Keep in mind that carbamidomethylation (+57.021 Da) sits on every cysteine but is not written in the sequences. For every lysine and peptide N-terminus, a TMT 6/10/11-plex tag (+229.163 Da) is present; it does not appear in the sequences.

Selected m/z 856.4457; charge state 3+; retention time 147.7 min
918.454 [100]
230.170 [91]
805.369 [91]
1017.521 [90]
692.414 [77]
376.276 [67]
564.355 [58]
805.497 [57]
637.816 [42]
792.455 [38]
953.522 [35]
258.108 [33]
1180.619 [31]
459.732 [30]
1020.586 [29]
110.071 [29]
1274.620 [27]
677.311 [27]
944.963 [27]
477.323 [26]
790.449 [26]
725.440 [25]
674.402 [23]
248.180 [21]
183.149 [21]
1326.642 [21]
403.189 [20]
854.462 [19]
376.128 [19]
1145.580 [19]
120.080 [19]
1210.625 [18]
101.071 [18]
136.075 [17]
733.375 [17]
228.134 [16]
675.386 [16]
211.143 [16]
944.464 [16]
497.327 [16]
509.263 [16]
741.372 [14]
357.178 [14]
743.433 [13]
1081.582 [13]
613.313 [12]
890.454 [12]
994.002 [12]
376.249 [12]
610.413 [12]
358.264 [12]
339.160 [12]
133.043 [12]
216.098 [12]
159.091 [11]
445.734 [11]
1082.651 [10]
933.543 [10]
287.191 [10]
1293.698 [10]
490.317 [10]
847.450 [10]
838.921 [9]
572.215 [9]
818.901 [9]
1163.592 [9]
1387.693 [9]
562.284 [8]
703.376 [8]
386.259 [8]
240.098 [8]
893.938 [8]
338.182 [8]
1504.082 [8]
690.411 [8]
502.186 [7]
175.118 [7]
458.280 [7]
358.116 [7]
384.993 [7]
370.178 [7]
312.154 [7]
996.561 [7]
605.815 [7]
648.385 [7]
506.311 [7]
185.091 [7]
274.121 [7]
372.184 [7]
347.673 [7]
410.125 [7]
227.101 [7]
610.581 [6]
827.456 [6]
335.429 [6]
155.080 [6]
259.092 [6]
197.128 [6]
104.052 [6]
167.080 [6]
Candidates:
1. NM(+15.99)ADQIVQEICSQIQSTK, firm
Molecular formula: C101[13C]8H185N27[15N]2O37S2; Calculated mass: 2566.3137 Da; Mass error: +0.6 ppm; Explained intensity: 59%; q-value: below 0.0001; Source protein: Transketolase (TKT, A0ABI7YVR3); Location: 328-345
Fragment annotation:
Imm-Q 101.071
Imm-M 104.052
Imm-C(cam) 133.043
SQ internal 216.098
VQ internal 228.134
tag ion 230.170
QE-H2O internal 240.098
QE internal 258.108
IC internal 274.121
DQI internal 357.178
CSQ-H2O internal 358.116
y1-H2O+ 358.264
CSQ internal 376.128
y1+ 376.276
y6-H2O++ 458.280
y2+ 477.323
b3+ 562.284
y3+ 564.355
b4-CH4SO+ 613.313
y4-H2O+ 674.402
y4-NH3+ 675.386
b4+ 677.311
y4+ 692.414
b5-CH4SO+ 741.372
b5+ 805.369
y5+ 805.497
a6+ 890.454
b6+ 918.454
b7-CH4SO+ 953.522
b7+ 1017.521
y7+ 1020.586
b8-CH4SO+ 1081.582
b8+ 1145.580
y8-NH3+ 1163.592
y8+ 1180.619
b9-CH4SO+ 1210.625
b9+ 1274.620
y9+ 1293.698
b10+ 1387.693

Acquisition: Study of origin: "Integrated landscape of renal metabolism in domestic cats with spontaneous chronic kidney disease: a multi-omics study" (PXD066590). The origin of the sample is Felis catus. Sample conditions: material: kidney cortex. Digestion protease: trypsin. The mass spectrometer was Orbitrap Fusion Lumos.